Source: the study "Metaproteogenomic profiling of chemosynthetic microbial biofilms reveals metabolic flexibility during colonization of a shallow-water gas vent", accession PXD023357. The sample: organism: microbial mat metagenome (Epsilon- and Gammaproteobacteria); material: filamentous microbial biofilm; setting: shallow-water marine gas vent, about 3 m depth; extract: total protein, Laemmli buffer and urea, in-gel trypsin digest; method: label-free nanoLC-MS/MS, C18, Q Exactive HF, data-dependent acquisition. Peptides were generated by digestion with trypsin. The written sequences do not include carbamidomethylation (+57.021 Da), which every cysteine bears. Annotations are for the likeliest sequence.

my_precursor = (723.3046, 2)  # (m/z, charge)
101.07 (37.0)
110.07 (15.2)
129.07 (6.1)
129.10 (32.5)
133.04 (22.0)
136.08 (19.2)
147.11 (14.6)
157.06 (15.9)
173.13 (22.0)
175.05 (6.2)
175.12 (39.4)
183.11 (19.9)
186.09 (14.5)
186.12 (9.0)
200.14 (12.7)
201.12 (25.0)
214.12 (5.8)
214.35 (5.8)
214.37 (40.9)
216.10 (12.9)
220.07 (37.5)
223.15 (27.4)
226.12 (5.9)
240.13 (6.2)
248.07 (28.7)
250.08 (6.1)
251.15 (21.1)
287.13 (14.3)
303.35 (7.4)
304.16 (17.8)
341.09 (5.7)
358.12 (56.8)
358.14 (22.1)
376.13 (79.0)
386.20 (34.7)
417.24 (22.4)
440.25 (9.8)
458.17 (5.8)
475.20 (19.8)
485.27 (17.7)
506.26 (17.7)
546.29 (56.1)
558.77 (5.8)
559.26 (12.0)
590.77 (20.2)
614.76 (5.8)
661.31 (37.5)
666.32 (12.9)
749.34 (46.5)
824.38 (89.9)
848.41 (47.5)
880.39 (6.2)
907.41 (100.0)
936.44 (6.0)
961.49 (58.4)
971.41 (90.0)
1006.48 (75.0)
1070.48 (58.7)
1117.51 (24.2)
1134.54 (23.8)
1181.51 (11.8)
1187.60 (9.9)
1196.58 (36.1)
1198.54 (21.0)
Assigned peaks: 175.12 -> y1 | 304.16 -> y2 | 417.24 -> y3 | 546.29 -> y4 | 661.31 -> y5 | 824.38 -> y6 | 971.41 -> y7 | 1070.48 -> y8 | 1198.54 -> y9 | 248.07 -> b2 | 376.13 -> b3 | 475.20 -> b4 | 287.13 -> y2-NH3 | 907.41 -> y7-CH4SO | 1006.48 -> y8-CH4SO | 1134.54 -> y9-CH4SO | 1181.51 -> y9-NH3 | 590.77 -> y9-H2O++ | 358.12 -> b3-H2O | 458.17 -> b4-NH3 | 133.04 -> a1 | 220.07 -> a2 | 216.10 -> int SQ | 101.07 -> imm(Q) | 136.08 -> imm(Y)
Sequences that fit:
* CSQVM(+15.99)YDELER	0.99
Molecular formula: C58H92N16O23S2 | Theoretical neutral mass: 1444.5963 Da | Share of listed intensity explained: 59% | Bonds covered: 9 of 10 | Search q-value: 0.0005 | Residues whose order the peaks leave open: C1-S2